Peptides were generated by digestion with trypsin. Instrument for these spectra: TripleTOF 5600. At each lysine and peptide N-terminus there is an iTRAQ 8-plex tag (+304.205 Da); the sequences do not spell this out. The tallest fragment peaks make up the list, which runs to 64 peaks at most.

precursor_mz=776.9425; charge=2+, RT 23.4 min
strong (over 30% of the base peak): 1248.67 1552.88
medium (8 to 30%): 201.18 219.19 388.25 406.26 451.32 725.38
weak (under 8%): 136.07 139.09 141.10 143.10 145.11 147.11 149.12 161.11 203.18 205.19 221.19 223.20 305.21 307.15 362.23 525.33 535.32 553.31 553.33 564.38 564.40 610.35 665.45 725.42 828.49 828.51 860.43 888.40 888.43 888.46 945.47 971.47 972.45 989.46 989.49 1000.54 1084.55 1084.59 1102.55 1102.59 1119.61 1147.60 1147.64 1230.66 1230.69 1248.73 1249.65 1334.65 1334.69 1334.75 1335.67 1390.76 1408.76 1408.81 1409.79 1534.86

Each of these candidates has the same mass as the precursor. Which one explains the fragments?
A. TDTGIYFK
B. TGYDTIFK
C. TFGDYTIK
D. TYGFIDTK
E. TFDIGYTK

C, peptide TFGDYTIK. Matched b and y ions: 4 for A, 4 for B, 13 for C, 4 for D and 6 for E.

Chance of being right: 0.99
Fragment ions:
136.07: Imm-Y
305.21: cleaved tag
406.26: b1
451.32: y1
525.33: a2
535.32: b2-H2O
553.33: b2
564.40: y2
610.35: b3
665.45: y3
725.38: b4
828.51: y4
860.43: a5
888.43: b5
971.47: b6-H2O
989.49: b6
1000.54: y6
1084.55: b7-H2O
1102.55: b7
1147.64: y7
1552.88: precursor